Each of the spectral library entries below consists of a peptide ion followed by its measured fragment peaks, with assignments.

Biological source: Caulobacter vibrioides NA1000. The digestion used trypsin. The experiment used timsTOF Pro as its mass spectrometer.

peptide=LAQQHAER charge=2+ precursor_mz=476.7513
304.160:1120 <y2>
311.653:620 <y5-18^2>
313.187:817 <b3>
328.162:478 <internal AQQ>
338.152:645
358.172:326 <y3-17>
375.199:3433 <y3>
375.681:3760 <y6-18^2>
441.245:464 <b4>
448.191:443
465.222:510 <internal AQQH>
495.230:560 <y4-17>
512.257:7075 <y4>
536.258:315
540.346:367
550.309:668 <a5>
577.225:719
578.302:640 <b5>
622.290:2152
622.305:621 <y5-18>
623.289:2310 <y5-17>
640.317:9399 <y5>
733.324:632
733.335:2104
733.339:925
750.350:7886
751.349:7988 <y6-17>
768.373:9346 <y6>
778.353:390
778.384:729 <b7>
779.350:630
787.347:477
804.367:1702
822.386:1519 <y7-17>
839.412:9282 <y7>
849.380:634
849.402:620
850.392:823
934.473:1704
952.495:10000 <p>
How sure: firm

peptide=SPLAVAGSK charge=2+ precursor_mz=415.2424
228.135:303 <internal VAG>
276.119:260
281.172:1251
282.180:883 <internal PLA>
291.162:1398 <y3>
291.172:1248
297.162:900
298.177:605 <b3>
324.188:283
342.175:673
362.203:5010 <y4>
369.209:303 <b4>
383.227:280
385.209:970
411.258:275
426.237:277
426.249:291
436.214:422
436.227:280
440.286:283
457.257:778
460.257:300
461.249:280
461.270:4133 <y5>
470.332:490
472.240:631
498.288:396
514.287:331
532.308:10000 <y6>
557.360:1055
586.294:1700
644.395:993
645.364:501
645.393:8862 <y7>
648.400:464
683.351:1279
731.429:804
742.443:555
742.445:2644 <y8>
742.465:294
How sure: firm

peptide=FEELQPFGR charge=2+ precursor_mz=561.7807
243.136:1613
277.116:2235 <b2>
301.115:1774
303.149:2166
321.155:2489
330.130:2142
345.187:1567
361.124:1498
372.170:2350
372.189:2856
379.209:2166 <y3>
406.167:2742
414.199:4954
434.270:1958
451.225:1752
463.263:1498
476.265:9561 <y4>
491.238:1659
492.263:1521
519.243:1659 <b4>
519.318:6382
544.267:1752
587.290:1797 <y5-17>
604.314:10000 <y5>
604.344:1705
604.365:2489
717.397:7627 <y6>
738.320:1866
750.357:1544
751.374:2927
751.400:1613
774.465:2971
828.433:2742 <y7-18>
846.440:8179 <y7>
861.502:7559
918.511:3594
918.530:4609
957.485:2903 <y8-18>
975.481:2766 <y8>
975.551:2327
How sure: firm